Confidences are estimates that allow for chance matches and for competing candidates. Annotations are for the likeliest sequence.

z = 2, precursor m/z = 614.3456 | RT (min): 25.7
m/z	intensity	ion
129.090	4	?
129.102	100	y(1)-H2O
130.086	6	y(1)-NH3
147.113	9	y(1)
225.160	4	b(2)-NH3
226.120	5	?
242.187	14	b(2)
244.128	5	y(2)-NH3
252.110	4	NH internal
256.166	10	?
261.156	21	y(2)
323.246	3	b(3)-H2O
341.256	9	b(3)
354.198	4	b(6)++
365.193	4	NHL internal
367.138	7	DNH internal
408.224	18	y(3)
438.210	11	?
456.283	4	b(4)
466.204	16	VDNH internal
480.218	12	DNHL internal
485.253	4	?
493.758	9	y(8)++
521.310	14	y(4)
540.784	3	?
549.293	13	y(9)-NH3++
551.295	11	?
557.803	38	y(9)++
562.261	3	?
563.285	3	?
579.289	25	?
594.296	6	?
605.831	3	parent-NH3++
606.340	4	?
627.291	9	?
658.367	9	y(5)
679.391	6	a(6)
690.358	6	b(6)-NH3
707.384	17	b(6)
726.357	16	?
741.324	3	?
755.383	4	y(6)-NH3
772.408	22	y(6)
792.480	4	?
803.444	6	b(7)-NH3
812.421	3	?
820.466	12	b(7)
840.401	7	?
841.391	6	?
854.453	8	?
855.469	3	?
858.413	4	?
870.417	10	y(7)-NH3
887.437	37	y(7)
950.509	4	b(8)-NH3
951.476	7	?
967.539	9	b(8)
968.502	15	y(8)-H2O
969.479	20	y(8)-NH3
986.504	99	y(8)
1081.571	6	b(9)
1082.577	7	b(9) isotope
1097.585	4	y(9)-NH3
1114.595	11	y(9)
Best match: IKVDNHLFNK - almost certain, 99%
Modified residues: none
Formula: C56H90N16O15
Theoretical neutral mass: 1226.6772 Da
Precursor error: -0.4 ppm
Explained intensity: 79%
Residues the ladder does not order: none

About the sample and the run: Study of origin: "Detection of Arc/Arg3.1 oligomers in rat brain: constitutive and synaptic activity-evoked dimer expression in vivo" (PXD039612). The sample was obtained from Rattus norvegicus. Digestion: trypsin. Tandem mass spectra were obtained on Orbitrap Exploris 480 by means of HCD fragmentation.